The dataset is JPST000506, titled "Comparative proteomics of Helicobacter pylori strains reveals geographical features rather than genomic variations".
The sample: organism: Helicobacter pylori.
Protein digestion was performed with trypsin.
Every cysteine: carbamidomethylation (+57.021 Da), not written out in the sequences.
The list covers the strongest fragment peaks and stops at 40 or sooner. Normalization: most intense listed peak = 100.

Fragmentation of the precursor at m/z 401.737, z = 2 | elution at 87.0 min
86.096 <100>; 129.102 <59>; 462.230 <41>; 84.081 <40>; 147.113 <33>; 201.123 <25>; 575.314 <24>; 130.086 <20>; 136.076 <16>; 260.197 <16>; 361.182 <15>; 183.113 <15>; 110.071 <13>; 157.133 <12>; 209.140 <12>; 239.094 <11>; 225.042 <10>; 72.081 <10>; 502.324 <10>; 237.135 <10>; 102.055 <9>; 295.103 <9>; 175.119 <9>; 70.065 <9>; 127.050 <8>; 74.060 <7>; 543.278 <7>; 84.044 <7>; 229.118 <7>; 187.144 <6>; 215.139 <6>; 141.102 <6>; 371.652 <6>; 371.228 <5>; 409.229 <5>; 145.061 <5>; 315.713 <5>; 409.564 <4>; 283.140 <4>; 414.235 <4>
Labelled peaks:
ion	m/z
y1 +K	147.113
y2 +I	260.197
y4 +IE	502.324
y5^2 +K	315.713
b4	414.235
b5 +E	543.278
y1-H2O	129.102
y1-NH3	130.086
y3-H2O	371.228
b3-H2O	283.140
a2	145.061
imm(E-H2O)	84.044
imm(K-NH3)	84.081
imm(L/I)	86.096
imm(E)	102.055
Proposed peptides: {"GDKIEIK": 0.98}
Formula: C35H63N9O12
Matched intensity: 52%
Backbone bonds with an ion: 5 of 6
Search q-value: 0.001
Stretches of unproven order: G1-D2